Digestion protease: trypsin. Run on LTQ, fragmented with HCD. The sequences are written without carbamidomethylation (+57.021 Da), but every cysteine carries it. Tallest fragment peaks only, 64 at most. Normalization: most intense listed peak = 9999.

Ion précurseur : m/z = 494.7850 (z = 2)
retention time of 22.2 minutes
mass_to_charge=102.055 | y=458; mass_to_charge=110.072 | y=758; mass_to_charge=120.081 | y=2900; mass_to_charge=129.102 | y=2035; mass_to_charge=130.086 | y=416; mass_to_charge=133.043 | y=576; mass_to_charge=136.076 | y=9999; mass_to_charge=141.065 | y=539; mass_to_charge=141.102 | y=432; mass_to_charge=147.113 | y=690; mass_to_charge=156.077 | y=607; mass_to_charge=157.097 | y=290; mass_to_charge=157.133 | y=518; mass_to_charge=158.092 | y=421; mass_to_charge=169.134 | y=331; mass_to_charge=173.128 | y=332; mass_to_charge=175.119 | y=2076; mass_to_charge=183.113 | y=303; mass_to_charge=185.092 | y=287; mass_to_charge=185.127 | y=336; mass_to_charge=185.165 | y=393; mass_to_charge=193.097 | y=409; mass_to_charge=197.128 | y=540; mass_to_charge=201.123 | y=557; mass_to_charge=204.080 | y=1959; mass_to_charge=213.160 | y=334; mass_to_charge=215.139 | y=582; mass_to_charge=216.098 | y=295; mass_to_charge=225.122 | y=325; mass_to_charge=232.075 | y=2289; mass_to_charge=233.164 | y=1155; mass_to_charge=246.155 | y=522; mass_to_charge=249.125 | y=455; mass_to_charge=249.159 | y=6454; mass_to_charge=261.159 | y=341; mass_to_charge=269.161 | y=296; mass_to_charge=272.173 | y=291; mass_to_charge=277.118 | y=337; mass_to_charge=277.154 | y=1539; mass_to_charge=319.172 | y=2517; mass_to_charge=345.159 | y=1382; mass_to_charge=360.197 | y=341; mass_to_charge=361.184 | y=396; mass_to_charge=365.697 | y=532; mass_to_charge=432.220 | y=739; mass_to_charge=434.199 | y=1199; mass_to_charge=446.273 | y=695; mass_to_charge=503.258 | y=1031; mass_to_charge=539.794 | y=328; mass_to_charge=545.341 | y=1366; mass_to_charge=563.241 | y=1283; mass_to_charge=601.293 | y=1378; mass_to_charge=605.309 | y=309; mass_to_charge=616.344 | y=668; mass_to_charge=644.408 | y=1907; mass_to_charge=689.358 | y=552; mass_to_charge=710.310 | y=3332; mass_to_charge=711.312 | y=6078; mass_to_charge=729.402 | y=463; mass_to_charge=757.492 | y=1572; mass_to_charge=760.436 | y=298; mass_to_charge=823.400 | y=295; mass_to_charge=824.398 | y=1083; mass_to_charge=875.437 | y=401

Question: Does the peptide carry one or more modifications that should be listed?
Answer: No, none.

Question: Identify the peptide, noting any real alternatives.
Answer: CAIVVATVR [99%]

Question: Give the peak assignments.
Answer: a1 133.043 | y1-NH3 158.092 | y1 175.119 | a2 204.080 | b2 232.075 | b3 345.159 | y4 446.273 | y5 545.341 | y6 644.408 | y7 757.492

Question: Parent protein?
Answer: Formate--tetrahydrofolate ligase (THFS, Q9SPK5), residues 393 to 401 (other genes whose proteins hold it: 3).

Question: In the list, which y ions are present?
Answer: y1, y4, y5, y6 and y7.